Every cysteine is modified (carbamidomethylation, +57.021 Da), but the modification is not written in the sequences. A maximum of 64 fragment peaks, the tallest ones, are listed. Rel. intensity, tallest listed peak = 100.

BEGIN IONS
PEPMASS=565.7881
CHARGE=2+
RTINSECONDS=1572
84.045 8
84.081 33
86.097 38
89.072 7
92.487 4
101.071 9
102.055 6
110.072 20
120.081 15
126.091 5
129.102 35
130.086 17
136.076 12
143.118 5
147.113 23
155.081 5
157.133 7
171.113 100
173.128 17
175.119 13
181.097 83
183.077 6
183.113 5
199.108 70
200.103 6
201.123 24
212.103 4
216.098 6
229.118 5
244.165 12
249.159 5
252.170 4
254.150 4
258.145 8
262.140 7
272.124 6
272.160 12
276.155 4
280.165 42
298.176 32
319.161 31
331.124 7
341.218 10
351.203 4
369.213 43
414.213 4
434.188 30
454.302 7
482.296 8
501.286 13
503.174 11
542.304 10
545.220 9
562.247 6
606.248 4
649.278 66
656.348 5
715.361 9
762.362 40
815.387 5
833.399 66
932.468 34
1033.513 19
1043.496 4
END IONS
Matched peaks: 147.11 is y1 | 262.14 is y2 | 319.16 is y3 | 434.19 is y4 | 562.25 is y5 | 649.28 is y6 | 762.36 is y7 | 833.40 is y8 | 932.47 is y9 | 1033.51 is y10 | 199.11 is b2 | 298.18 is b3 | 369.21 is b4 | 482.30 is b5 | 129.10 is y1-H2O | 130.09 is y1-NH3 | 545.22 is y5-NH3 | 815.39 is y8-H2O | 181.10 is b2-H2O | 280.17 is b3-H2O | 351.20 is b4-H2O | 171.11 is a2 | 341.22 is a4 | 454.30 is a5 | 173.13 is TV-CO internal | 183.11 is TV-H2O internal | 201.12 is TV internal | 216.10 is SQ internal | 254.15 is TVA-H2O internal | 272.16 is TVA internal | 331.12 is SQD internal | 84.05 is Imm-Q-NH3 | 84.08 is Imm-K-NH3 | 86.10 is Imm-L/I | 101.07 is Imm-Q
Plausible peptides:
* PTVAISQDGDK | confident
Mods: none | Calculated monoisotopic mass: 1129.5615 Da | Precursor error: +0.1 ppm | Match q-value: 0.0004 | Neutral mass: 1129.562 Da | Stretches of unproven order: none

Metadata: Species sampled: Sparus aurata. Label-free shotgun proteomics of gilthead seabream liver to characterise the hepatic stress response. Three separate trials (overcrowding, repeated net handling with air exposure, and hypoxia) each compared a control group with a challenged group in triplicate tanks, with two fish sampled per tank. Sample details: material: liver; trial: net handling; time: 45 days. Digestion protease: trypsin. The mass spectrometer was Q Exactive.